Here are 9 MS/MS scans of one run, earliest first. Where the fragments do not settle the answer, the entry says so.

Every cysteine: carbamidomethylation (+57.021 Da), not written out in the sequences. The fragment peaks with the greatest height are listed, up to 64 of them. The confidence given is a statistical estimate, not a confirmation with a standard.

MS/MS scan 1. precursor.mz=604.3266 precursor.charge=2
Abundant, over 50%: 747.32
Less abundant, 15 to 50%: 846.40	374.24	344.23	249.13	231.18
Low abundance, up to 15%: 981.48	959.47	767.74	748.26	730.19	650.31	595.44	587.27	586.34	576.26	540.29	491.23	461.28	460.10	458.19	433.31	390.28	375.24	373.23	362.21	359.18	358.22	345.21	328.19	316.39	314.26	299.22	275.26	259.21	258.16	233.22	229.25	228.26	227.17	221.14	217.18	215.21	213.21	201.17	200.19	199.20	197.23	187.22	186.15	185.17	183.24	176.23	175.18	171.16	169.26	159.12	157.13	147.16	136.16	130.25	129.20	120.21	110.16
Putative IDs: {"FTIVPGW(+31.99)SIR": "90%"}
Assigned peaks:
157.13: y1-H2O
175.18: y1
221.14: a2
231.18: b2-H2O
249.13: b2
344.23: b3-H2O
358.22: y3-NH3
362.21: b3
374.24: y6²⁺
375.24: y3
433.31: a4
461.28: b4
540.29: b5-H2O
576.26: y4-NH3
650.31: y5
747.32: y6
748.26: y6+i
846.40: y7
959.47: y8

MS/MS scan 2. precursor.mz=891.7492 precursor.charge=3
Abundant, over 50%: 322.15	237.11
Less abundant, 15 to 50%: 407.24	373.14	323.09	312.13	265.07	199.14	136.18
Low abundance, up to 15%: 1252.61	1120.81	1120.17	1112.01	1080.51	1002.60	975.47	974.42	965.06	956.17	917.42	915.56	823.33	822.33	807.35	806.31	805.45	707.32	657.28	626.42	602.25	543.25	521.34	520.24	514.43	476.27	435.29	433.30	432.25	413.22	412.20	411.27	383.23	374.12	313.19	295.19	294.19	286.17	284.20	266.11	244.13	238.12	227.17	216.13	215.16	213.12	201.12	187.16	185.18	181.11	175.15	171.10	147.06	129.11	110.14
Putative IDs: {"TYGLPTIVTNCSNN(+0.98)YGPYHFPEK": "50%", "TYGLPTIVTNCSN(+0.98)NYGPYHFPEK": "30%", "TYGLPTLVTNCSNN(+0.98)YGPYHFPEK": "10%", "TYGLPTIVTN(+0.98)CSNNYGPYHFPEK": "5%"}
Assigned peaks (top candidate):
110.14: Imm-H
129.11: y1-H2O
136.18: Imm-Y
147.06: y1
187.16: y3²⁺
237.11: a2
265.07: b2
294.19: a3
322.15: b3
373.14: y3
374.12: y3+i
407.24: a4
435.29: b4
520.24: y4
521.34: y4+i
657.28: y5
807.35: y13²⁺
917.42: y7
974.42: y8
975.47: y8+i
1120.17: y19²⁺
1252.61: y10

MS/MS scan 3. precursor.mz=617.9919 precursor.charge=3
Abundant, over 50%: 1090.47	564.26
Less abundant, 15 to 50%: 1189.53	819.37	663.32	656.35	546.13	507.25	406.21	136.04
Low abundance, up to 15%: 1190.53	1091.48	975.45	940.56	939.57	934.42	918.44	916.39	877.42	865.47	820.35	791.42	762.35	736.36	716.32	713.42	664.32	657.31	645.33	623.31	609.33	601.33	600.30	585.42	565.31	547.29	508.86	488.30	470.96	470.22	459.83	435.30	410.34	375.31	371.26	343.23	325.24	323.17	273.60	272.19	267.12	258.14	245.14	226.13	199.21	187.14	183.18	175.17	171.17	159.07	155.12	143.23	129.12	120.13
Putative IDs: no reliable match

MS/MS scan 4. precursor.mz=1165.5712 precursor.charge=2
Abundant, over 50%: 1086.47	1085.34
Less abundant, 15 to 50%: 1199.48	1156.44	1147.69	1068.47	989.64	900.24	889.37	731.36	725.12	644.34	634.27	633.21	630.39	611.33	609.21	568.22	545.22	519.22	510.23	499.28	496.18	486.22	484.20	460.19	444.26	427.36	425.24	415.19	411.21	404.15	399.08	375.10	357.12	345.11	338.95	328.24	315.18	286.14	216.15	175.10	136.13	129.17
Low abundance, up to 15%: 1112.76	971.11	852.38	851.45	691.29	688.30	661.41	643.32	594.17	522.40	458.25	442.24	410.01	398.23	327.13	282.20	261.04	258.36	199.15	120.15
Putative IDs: {"SQQAVDLFNQLPQNLN(+0.98)DTQR": "50%", "SQQAVDLFNQLPQ(+0.98)NLNDTQR": "20%", "SQQAVDLFNQLPQN(+0.98)LNDTQR": "20%"}
Localization is not certain.
Assigned peaks (top candidate):
120.15: Imm-F
175.10: y1
199.15: b2-NH3
216.15: b2
286.14: y2-NH3
327.13: b3-NH3
398.23: b4-NH3
404.15: y3
415.19: b4
486.22: a5
496.18: b5-H2O
519.22: y4
611.33: b6-H2O
634.27: y5
851.45: y14²⁺
889.37: b8
1068.47: y9-H2O
1086.47: y9
1156.44: prec-H2O²⁺
1199.48: y10

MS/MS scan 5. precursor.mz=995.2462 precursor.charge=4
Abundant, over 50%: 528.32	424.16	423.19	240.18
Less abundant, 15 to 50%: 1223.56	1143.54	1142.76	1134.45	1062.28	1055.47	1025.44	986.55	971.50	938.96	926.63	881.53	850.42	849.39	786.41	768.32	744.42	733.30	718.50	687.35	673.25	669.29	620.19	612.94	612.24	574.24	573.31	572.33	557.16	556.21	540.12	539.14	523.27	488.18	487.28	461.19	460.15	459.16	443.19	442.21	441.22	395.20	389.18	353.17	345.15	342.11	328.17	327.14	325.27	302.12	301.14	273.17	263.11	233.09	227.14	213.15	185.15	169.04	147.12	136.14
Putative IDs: {"LTEDDIVPAAIPENTNPPLTN(+0.98)PNDPDPAPVDHVITFK": "40%", "LTEDDIVPAAIPEN(+0.98)TNPPLTNPNDPDPAPVDHVITFK": "20%", "LTEDDIVPAAIPENTN(+0.98)PPLTNPNDPDPAPVDHVITFK": "15%", "LTEDDIVPAAIPENTNPPLTNPN(+0.98)DPDPAPVDHVITFK": "10%"}
Localization is not certain.
Assigned peaks (top candidate):
147.12: y1
395.20: y3
459.16: b4
528.32: y9²⁺
556.21: b5-H2O
574.24: b5
669.29: b6-H2O
687.35: b6
718.50: y13²⁺
744.42: y6
768.32: b7-H2O
786.41: b7
881.53: y16²⁺
938.96: y17²⁺
1025.44: b10
1055.47: y9
1223.56: y11

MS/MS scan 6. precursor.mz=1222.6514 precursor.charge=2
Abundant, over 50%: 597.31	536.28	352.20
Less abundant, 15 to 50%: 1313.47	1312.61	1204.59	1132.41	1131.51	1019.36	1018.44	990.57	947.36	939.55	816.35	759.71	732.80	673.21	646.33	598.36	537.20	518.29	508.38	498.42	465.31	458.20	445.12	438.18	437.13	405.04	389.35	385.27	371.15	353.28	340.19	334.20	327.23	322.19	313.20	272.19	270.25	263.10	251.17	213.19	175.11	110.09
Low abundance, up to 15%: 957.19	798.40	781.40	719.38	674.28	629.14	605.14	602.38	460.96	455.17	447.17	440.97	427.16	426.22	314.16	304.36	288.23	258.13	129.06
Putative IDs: {"TLHLAHNCAIPFENLDVLLPR via the M+1 peak": "99%"}
Assigned peaks:
110.09: Imm-H
175.11: y1
272.19: y2
334.20: b3-H2O
352.20: b3
353.28: b3+i
385.27: y3
447.17: b4-H2O
465.31: b4
498.42: y4
508.38: a5
518.29: b5-H2O
536.28: b5
537.20: b5+i
597.31: y5
939.55: y8
947.36: b8
1018.44: b9
1131.51: b10
1132.41: b10+i
1312.61: y11

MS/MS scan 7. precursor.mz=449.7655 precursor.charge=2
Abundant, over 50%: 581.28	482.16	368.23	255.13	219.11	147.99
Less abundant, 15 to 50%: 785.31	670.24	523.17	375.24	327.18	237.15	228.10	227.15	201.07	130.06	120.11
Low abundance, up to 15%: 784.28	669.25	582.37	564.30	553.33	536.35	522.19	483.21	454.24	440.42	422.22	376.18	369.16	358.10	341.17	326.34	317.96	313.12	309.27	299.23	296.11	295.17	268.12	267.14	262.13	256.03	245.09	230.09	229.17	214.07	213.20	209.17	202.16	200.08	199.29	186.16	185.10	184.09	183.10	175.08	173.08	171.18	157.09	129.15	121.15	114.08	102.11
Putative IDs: {"(+42.01)-VIINVVAE": "85%"}
Assigned peaks:
114.08: a1
130.06: y1-H2O
147.99: y1
201.07: y2-H2O
219.11: y2
227.15: a2
237.15: b2-H2O
255.13: b2
368.23: b3
369.16: b3+i
454.24: a4
482.16: b4
483.21: b4+i
553.33: a5
564.30: b5-NH3
581.28: b5
582.37: b5+i

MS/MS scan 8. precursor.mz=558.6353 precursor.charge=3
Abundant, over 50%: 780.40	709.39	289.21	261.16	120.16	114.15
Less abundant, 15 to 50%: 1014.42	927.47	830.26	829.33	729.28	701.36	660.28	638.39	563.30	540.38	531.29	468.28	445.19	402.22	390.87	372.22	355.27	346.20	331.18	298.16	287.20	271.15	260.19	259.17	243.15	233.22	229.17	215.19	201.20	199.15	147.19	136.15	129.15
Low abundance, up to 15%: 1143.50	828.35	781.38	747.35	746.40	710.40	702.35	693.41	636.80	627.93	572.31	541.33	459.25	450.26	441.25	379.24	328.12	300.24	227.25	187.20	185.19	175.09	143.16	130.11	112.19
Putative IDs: {"(+42.01)-VFLEESFAAGLHALK": "90%"}
Assigned peaks:
114.15: a1
120.16: Imm-F
147.19: y1
243.15: y2-NH3
260.19: y2
261.16: a2
271.15: b2-H2O
289.21: b2
331.18: y3
355.27: y7²⁺
390.87: y8²⁺
402.22: b3
450.26: y4-H2O
468.28: y4
531.29: b4
563.30: y11-H2O²⁺ or y5-H2O
572.31: y11²⁺
627.93: y12-H2O²⁺
636.80: y12²⁺
638.39: y6
660.28: b5
693.41: y13²⁺
709.39: y7
710.40: y7+i
780.40: y8
781.38: y8+i
927.47: y9
1014.42: y10
1143.50: y11

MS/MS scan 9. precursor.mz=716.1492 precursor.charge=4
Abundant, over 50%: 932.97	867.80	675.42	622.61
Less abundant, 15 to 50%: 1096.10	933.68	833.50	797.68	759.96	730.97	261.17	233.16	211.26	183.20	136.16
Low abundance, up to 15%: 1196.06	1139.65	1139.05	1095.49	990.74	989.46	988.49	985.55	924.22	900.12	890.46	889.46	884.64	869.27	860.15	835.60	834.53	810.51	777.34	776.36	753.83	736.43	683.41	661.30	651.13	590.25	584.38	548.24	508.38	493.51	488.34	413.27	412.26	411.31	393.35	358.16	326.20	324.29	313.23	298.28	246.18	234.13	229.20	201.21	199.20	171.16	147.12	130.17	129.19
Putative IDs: {"YPPIISPIDPPKDLEEAILRDEIVK via the M+1 peak": "99%"}
Assigned peaks:
129.19: y1-H2O
130.17: y1-NH3
136.16: Imm-Y
147.12: y1
229.20: y2-NH3
233.16: a2
246.18: y2
261.17: b2
358.16: b3
488.34: y4
493.51: y8²⁺
584.38: b5
622.61: y16³⁺
651.13: b12-H2O²⁺
730.97: y19³⁺
759.96: y20³⁺
797.68: y21³⁺
867.80: y23³⁺
884.64: y15²⁺
932.97: y16²⁺
985.55: y8
990.74: y17²⁺
1096.10: y19²⁺
1139.05: y20²⁺
1196.06: y21²⁺

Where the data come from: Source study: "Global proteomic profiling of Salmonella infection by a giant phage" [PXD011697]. Sample organism: Salmonella phage SPN3US. The study asks whether mass spectrometry can characterise the proteome of the giant Salmonella phage SPN3US during liquid infection of Salmonella Typhimurium. Cultures were infected with phage or mock-infected with buffer and sampled at several time points after infection. Whole-cell proteins were separated by SDS-PAGE and each lane was cut into slices for LC-MS/MS. Experimental condition: material: cells; medium: M9CA medium with glucose. The protein sample was treated with trypsin for digestion. Note that the instrument was Orbitrap Fusion Lumos. Fragments were measured at unit resolution, so match them within 0.5 m/z.